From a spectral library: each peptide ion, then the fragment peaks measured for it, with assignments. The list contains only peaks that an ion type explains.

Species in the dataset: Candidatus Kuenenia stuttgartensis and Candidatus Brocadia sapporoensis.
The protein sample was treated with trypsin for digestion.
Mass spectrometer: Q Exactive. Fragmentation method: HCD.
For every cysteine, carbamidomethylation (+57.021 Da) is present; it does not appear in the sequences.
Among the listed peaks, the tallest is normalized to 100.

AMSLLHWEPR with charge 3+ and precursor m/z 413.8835
86.097; 100 "Imm-L/I"
102.056; 7 "Imm-E"
104.054; 14 "Imm-M"
110.072; 57 "Imm-H"
112.088; 6 "Imm-R-NH3"
159.093; 12 "Imm-W"
175.090; 28 "a2+"
175.120; 25 "y1+"
255.147; 7 "y2-NH3+"
272.173; 45 "y2+"
362.682; 20 "y5++"
587.295; 27 "y4+"
724.357; 16 "y5+"
837.435; 6 "y6+"
Confidence: confident, 99%

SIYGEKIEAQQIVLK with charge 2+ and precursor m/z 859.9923
129.103; 100 "y1-H2O+"
130.086; 27 "y1-NH3+"
136.076; 77 "Imm-Y"
147.113; 44 "y1+"
173.129; 70 "a2+"
201.124; 44 "b2+"
213.162; 6 "internal-IV"
221.093; 7 "internal-YG"
240.135; 13 "internal-EK-H2O"
258.147; 9 "internal-EK"
260.197; 35 "y2+"
350.137; 13 "internal-YGE"
359.267; 14 "y3+"
364.188; 10 "b3+"
421.212; 6 "b4+"
457.208; 8 "internal-EAQQ"
773.418; 8 "b7-H2O+"
791.426; 13 "b7+"
920.471; 10 "b8+"
928.558; 19 "y8+"
1041.642; 9 "y9+"
1119.585; 8 "b10+"
1169.724; 8 "y10+"
1247.646; 10 "b11+"
Confidence: confident, 99%

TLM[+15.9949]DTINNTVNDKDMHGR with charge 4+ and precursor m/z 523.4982
173.129; 13 "internal-TV-CO"
175.120; 12 "y1+"
185.104; 6 "y3++"
187.145; 100 "a2+"
189.089; 3 "internal-DT-CO"
197.129; 5 "b2-H2O+"
199.072; 9 "internal-DT-H2O"
201.124; 6 "internal-TV"
215.140; 16 "b2+"
216.099; 5 "internal-NT"
217.083; 4 "internal-DT"
229.094; 8 "internal-NN"
232.141; 22 "y2+"
244.130; 3 "internal-DK"
250.624; 7 "y4++"
261.127; 3 "internal-LM[+15.9949]"
263.070; 21 "internal-M[+15.9949]D"
330.140; 3 "internal-NNT"
346.108; 12 "internal-M[+15.9949]DT-H2O"
364.119; 11 "internal-M[+15.9949]DT"
369.202; 21 "y3+"
372.187; 11 "y6++"
429.699; 8 "y7++"
459.192; 4 "b4-H2O+"
477.204; 6 "b4+"
478.207; 10 "y8-NH3++"
486.722; 19 "y8++"
500.242; 32 "y4+"
536.256; 14 "y9++"
560.240; 9 "b5-H2O+"
577.774; 4 "y10-H2O++"
578.255; 12 "b5+"
586.780; 7 "y10++"
615.269; 32 "y5+"
635.293; 6 "y11-NH3++"
643.800; 6 "y11++"
692.309; 8 "y12-NH3++"
700.823; 8 "y12++"
743.365; 16 "y6+"
858.391; 12 "y7+"
955.409; 7 "y8-NH3+"
972.434; 19 "y8+"
1071.501; 6 "y9+"
Confidence: confident, 99%